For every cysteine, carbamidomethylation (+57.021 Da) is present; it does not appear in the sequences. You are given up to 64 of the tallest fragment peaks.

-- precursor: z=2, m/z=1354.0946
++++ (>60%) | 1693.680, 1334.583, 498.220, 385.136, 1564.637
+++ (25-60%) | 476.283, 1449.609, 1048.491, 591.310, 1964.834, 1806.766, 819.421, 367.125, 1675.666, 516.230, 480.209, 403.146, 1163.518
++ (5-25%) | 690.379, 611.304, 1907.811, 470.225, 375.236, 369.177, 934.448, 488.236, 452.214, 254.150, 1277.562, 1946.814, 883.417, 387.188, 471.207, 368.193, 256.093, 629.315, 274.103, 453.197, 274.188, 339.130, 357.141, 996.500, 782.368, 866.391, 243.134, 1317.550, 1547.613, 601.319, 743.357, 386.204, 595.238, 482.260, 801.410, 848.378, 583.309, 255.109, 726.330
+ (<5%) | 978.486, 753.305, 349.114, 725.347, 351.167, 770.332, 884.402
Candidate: EDGTIINGTIEDDGNDNDEVDTTVR [very high]
Mods: none
Elemental formula: C107H171N31O51
Precursor mass error: +0.2 ppm
Protein match: Nucleolar protein NET1 (NET1, P47035)
Position in protein: 581-605
Order not shown by the fragments: E1-T4, V24-R25
Fragment assignments:
mz,ion
1693.68,y15
1334.58,y12
498.22,b5-H2O
385.14,b4-H2O
1564.64,y14
476.28,y4
1449.61,y13
1048.49,y9
591.31,y5
1964.83,y18
1806.77,y16
819.42,y7
1675.67,y15-H2O
516.23,b5
403.15,b4
1163.52,y10
690.38,y6
611.30,b6-H2O
1907.81,y17
375.24,y3
934.45,y8
488.24,a5
1277.56,y11
1946.81,y18-H2O
883.42,b9-H2O
387.19,int. DGTI
629.32,b6
274.10,a3
274.19,y2
996.50,b10-H2O
782.37,b8-H2O
243.13,int. IE
1317.55,y12-NH3
1547.61,y14-NH3
601.32,a6
743.36,b7
386.20,int. INGT
801.41,y7-H2O
726.33,b7-NH3
725.35,b7-H2O
884.40,b9-NH3

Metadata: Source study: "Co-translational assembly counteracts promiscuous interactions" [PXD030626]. organism=Saccharomyces cerevisiae. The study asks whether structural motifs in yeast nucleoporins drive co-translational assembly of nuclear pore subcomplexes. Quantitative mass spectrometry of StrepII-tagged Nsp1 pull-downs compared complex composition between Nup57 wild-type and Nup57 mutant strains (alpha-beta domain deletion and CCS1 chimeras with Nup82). Conditions of this sample: material: affinity pull-down eluate. Digestion enzyme: trypsin. Analysis was carried out on Orbitrap Fusion Lumos. Fragments with a clear isotope pattern were recalculated as singly charged ions.